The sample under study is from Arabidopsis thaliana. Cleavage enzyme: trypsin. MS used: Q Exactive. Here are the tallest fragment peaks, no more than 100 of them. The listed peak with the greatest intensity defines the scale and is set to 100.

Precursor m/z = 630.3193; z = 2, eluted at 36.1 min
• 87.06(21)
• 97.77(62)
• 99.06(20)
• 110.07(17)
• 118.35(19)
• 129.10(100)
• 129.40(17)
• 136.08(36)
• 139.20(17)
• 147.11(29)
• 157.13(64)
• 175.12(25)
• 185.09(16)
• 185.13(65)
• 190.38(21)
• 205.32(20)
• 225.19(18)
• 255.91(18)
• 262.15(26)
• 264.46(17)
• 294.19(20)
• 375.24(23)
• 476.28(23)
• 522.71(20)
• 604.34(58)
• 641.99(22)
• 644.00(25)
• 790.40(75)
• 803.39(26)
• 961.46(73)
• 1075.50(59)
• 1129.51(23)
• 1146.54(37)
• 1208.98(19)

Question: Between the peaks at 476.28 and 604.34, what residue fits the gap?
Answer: Difference 128.06, in line with glutamine (Q) (residue mass 128.06).

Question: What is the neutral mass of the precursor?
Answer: The expression (m/z − 1.00728) × 2 evaluates to 1258.624 Da.

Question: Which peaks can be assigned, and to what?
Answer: y1 at 175.12, y2 at 262.15, y3 at 375.24, y4 at 476.28, y5 at 604.34, y7 at 790.40, y9 at 961.46, y10 at 1075.50, y11 at 1146.54, b2 at 185.13, y11-17 at 1129.51, a2 at 157.13, immonium N at 87.06

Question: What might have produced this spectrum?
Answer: IANGNGEQTLSR [0.99]